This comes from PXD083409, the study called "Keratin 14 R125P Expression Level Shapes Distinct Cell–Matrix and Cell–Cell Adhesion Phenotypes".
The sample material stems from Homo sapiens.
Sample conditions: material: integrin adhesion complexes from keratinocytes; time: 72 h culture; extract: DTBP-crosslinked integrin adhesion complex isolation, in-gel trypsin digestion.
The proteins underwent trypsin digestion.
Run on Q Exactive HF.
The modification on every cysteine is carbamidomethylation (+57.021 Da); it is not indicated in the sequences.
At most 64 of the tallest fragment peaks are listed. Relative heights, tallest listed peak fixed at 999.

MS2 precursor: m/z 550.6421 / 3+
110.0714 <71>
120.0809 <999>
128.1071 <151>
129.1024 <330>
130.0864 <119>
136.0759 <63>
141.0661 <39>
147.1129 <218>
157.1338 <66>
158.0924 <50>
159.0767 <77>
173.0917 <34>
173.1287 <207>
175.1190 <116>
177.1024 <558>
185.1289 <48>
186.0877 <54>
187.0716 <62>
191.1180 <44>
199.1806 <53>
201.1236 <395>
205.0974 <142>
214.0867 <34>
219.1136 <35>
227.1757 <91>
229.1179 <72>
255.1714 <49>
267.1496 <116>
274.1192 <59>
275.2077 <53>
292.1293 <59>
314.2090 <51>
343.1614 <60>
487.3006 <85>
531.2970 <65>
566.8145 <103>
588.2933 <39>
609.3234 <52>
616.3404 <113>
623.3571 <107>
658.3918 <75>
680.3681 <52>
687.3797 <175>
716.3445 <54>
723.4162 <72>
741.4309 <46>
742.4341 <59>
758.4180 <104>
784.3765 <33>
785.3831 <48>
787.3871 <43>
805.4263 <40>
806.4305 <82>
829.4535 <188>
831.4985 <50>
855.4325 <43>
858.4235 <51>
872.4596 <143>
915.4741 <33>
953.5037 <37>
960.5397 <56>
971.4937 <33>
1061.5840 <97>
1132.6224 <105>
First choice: GFSLLATEDKEALKK
Conf.: high, 99%
Mods: none
Chemical formula: C74H124N18O24
Calculated monoisotopic mass: 1648.9036 Da
Mass error: +0.5 ppm
Cleavages seen: 9 of 14
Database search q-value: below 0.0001
Source protein: Poly [ADP-ribose] polymerase 1 (PARP1, P09874)
Taxon: Homo sapiens
Stretches of unproven order: G1-F2, D9-L13
Fragment matches: {"120.0809": "imm. F", "129.1024": "y1-H2O", "130.0864": "y1-NH3", "147.1129": "y1", "157.1338": "LA-CO internal", "173.0917": "AT internal", "173.1287": "SL-CO internal", "177.1024": "a2", "185.1289": "LA internal", "199.1806": "LL-CO internal", "201.1236": "SL internal", "205.0974": "b2", "227.1757": "LL internal", "274.1192": "b3-H2O", "275.2077": "y2", "292.1293": "b3", "314.2090": "SLL internal", "531.2970": "y9++", "566.8145": "y10++", "623.3571": "y11++", "723.4162": "y13++", "831.4985": "y7", "960.5397": "y8", "1061.5840": "y9", "1132.6224": "y10"}